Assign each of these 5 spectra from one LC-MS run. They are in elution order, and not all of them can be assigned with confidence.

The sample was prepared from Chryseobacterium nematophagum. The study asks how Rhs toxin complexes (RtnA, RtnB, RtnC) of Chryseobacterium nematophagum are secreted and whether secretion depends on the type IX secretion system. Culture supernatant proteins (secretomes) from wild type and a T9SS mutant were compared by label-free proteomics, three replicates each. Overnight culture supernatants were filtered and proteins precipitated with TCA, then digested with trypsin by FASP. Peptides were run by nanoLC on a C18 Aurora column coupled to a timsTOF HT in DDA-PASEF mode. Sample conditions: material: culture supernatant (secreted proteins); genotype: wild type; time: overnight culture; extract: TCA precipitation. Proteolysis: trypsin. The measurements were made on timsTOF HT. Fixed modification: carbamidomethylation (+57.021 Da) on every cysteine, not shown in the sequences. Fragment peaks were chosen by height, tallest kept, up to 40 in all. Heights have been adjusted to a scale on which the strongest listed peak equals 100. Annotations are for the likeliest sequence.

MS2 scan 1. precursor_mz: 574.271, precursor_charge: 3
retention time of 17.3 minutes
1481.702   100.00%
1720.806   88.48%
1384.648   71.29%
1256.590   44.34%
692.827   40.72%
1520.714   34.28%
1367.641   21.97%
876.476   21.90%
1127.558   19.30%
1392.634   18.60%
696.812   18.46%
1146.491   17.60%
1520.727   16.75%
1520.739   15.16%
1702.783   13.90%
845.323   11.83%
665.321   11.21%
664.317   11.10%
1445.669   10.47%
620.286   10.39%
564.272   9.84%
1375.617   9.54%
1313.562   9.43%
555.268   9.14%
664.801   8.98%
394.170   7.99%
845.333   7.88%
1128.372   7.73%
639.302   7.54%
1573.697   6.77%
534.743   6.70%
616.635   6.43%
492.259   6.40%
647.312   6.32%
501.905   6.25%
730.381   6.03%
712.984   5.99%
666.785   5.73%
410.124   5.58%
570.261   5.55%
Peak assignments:
ion	m/z
y7	876.476
y11 2+	639.302
y12 +N(+0.98)	1392.634
y12 2+	696.812
y13 +K	1520.714
b8	845.323
b12 2+	666.785
Call: AEKN(+0.98)DGNDTRETIEK
Probability: 85%
Other contenders: none
Observed mass: 1719.791 Da

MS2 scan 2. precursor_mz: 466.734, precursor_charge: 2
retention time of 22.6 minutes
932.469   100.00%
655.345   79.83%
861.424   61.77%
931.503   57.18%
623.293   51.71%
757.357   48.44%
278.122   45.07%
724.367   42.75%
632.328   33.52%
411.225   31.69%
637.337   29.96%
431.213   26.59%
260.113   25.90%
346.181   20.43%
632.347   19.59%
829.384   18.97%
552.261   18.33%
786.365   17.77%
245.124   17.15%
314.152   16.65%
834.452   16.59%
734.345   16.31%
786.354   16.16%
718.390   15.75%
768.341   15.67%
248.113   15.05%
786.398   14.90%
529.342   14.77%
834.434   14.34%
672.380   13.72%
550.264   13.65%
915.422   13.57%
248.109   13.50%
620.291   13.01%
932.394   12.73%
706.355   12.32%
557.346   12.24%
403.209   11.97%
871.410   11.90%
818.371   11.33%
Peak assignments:
ion	m/z
y3 +TYK	411.225
y5 +PF	655.345
y6 +S(-18.01)	724.367
y7 +H	861.424
y7 2+	431.213
b3 +AHS(-18.01)	278.122
b6 +PFT	623.293
b7 +Y	786.354
y5-H2O	637.337
y6-H2O	706.355
b3-H2O	260.113
b7-H2O	768.341
Call: AHS(-18.01)PFTYK
Probability: 90%
Other contenders: none
Observed mass: 931.453 Da

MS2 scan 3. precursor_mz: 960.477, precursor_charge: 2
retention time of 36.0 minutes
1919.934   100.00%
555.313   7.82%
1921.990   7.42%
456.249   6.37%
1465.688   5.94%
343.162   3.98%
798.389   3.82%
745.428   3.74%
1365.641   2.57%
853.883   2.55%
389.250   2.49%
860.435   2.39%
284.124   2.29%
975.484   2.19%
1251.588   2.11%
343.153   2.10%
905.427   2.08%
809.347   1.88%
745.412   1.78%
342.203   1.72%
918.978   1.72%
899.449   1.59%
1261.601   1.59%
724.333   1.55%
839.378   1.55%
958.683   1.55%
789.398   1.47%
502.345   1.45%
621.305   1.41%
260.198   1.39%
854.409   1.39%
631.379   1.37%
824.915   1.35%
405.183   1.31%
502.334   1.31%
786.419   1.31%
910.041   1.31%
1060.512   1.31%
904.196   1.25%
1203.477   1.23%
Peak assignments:
ion	m/z
y3 +KNK	389.250
y4 +I	502.334
y5 +Q(+0.98)	631.379
y6 +N	745.428
y7 +D	860.435
y8 +D	975.484
y10 +EF	1251.588
y11 +N	1365.641
y13 2+ +IV	789.398
b3 +NVE	343.162
b4 +I	456.249
b5 +V	555.313
b7 +NE	798.389
b9 +FD	1060.512
y12-NH3 2+	724.333
precursor	1919.934
internal VEI	342.203
Call: NVEIVNEFDDNQ(+0.98)IKNK
Probability: 95%
Other contenders: none
Taxon: Chryseobacterium nematophagum | Observed mass: 1918.939 Da

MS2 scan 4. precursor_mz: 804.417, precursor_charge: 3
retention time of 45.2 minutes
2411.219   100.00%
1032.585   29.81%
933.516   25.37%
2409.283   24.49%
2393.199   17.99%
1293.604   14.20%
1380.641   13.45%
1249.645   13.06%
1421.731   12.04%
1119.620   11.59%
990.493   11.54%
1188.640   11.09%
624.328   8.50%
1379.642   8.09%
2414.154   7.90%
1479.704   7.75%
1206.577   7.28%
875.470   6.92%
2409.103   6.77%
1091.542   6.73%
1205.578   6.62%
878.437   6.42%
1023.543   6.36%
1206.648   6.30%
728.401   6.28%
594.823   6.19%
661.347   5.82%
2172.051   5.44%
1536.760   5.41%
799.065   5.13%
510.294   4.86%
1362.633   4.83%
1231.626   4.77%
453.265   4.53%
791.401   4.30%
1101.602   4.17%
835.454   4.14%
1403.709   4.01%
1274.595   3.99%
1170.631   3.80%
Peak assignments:
ion	m/z
y5	624.328
y9	1023.543
y11 +PE	1249.645
y11-H2O	1231.626
Call: SKENIQFTVNPENTALQFTTK with an M+1 precursor
Probability: 55%
Other contenders: none
Observed mass: 2410.229 Da (M+1 peak)

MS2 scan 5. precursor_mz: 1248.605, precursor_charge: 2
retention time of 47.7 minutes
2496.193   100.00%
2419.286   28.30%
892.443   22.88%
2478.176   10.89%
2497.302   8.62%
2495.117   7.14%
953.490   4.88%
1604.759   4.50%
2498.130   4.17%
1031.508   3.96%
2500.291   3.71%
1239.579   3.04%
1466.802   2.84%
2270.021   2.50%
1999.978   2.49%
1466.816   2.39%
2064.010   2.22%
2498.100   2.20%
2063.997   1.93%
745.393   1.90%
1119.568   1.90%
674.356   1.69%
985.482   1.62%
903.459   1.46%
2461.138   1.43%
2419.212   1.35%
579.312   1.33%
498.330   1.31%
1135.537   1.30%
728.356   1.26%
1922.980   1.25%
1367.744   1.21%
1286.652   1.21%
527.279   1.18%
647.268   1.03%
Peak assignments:
ion	m/z
y5	579.312
y8 +PSE	892.443
y10 +NI	1119.568
y22	2270.021
b5	527.279
b6 +F	674.356
b7 +A	745.393
b9 +GT	903.459
b16	1604.759
b7-NH3	728.356
precursor-H2O 2+	1239.579
precursor	2496.193
Call: ILNADFAGTNSDASNIPSEFDAVK
Probability: 90%
Other contenders: none
Observed mass: 2495.195 Da